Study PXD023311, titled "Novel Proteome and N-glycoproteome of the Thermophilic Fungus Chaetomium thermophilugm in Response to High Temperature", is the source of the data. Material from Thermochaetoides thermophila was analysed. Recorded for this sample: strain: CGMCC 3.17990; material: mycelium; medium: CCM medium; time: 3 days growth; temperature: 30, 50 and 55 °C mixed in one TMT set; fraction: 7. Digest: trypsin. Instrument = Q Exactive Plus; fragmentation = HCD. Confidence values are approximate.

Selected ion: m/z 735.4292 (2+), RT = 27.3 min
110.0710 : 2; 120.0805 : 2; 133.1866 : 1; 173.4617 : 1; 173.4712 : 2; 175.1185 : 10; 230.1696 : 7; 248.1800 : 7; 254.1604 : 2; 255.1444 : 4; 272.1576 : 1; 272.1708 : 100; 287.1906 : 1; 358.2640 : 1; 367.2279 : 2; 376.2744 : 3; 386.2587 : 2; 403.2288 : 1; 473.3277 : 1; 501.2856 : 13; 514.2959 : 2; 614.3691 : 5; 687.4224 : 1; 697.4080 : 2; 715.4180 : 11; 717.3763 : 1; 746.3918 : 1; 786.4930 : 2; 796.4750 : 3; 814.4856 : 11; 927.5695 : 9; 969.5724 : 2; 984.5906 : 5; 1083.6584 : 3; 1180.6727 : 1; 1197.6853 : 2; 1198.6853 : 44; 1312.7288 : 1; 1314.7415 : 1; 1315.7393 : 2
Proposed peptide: (tmt)-GVDLTVLGVDPR
ID confidence: almost certain, 99%
Competing matches: none close
Formula: C62[13C]4H113N16[15N]O20 | Calculated monoisotopic mass: 1468.8452 Da | Precursor mass error: -0.9 ppm | Intensity explained: 87% | Bond coverage: 11 of 11 | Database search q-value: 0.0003 | Protein's organism: Chaetomium thermophilum
Annotation: 175.1185 -> y1+ | 272.1708 -> y2+ | 969.5724 -> y9+ | 287.1906 -> b1+ | 386.2587 -> b2+ | 501.2856 -> b3+ | 614.3691 -> b4+ | 715.4180 -> b5+ | 814.4856 -> b6+ | 927.5695 -> b7+ | 984.5906 -> b8+ | 1083.6584 -> b9+ | 1198.6853 -> b10+ | 254.1604 -> y2-H2O+ | 255.1444 -> y2-NH3+ | 697.4080 -> b5-H2O+ | 796.4750 -> b6-H2O+ | 1180.6727 -> b10-H2O+ | 358.2640 -> a2+ | 687.4224 -> a5+ | 786.4930 -> a6+ | 230.1696 -> whole tag